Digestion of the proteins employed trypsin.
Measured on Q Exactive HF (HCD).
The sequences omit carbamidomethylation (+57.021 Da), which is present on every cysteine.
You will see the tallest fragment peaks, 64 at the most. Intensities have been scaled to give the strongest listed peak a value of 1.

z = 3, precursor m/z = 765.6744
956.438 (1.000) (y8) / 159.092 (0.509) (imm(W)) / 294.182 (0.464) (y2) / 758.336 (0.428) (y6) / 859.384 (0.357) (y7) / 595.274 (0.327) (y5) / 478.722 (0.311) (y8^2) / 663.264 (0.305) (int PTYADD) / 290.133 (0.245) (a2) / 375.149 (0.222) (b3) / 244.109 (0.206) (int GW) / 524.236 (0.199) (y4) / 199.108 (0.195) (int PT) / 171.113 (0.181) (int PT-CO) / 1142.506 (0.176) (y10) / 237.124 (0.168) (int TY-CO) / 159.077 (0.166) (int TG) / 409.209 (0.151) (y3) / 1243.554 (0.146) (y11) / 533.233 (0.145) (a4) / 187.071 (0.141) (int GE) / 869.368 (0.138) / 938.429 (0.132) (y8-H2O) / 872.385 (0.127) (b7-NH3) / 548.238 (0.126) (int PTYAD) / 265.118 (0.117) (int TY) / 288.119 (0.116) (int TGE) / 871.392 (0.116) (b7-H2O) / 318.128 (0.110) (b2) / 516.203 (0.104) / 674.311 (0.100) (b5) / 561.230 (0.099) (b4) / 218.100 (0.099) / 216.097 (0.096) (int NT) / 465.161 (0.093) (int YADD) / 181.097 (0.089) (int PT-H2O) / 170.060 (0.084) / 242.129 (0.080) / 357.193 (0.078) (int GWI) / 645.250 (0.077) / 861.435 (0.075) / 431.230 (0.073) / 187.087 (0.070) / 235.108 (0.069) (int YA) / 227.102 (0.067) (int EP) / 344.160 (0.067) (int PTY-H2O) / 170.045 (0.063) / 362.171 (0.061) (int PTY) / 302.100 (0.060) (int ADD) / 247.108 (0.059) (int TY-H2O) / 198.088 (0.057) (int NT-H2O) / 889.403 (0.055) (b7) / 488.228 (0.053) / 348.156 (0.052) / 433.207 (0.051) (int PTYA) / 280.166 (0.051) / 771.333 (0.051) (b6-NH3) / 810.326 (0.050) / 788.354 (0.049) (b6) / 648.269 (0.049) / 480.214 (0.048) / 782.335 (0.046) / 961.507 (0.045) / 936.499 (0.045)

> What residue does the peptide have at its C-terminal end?
Lysine, symbol K.

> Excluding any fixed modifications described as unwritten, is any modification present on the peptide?
No, none.

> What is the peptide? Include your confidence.
WMGWINTYTGEPTYADDFK
Confidence in the match: very strong, 99%

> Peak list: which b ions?
b2, b3, b4, b5, b6 and b7.

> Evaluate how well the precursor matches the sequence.
Since the calculated m/z is 765.6736, the error works out to +1.0 ppm.